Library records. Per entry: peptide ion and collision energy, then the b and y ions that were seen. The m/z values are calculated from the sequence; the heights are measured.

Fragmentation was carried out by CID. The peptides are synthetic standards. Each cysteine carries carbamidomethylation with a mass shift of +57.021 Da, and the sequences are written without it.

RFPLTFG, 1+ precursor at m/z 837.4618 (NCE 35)
304.177 47 b2
324.155 8 y3
401.230 6 b3
437.239 4 y4
514.314 25 b4
534.292 69 y5
615.361 70 b5
681.361 85 y6
762.430 100 b6

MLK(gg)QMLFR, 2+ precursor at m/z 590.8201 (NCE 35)
175.119 8 y1
245.132 6 b2
283.660 2 y4^2
322.187 30 y2
347.689 2 y5^2
373.688 4 b5^2
430.230 2 b6^2
435.271 34 y3
468.758 100 y6^2
487.270 53 b3
503.764 6 b7^2
525.300 41 y7^2
566.312 44 y4
615.328 12 b4
694.370 64 y5
746.369 11 b5
859.453 19 b6
936.508 37 y6
1006.521 16 b7
1049.592 4 y7

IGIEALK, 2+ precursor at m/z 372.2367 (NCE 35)
147.113 3 y1
171.113 14 b2
260.197 2 y2
284.197 3 b3
287.184 5 y5^2
331.234 6 y3
413.239 2 b4
460.277 19 y4
484.277 3 b5
573.361 49 y5
597.361 3 b6
630.382 100 y6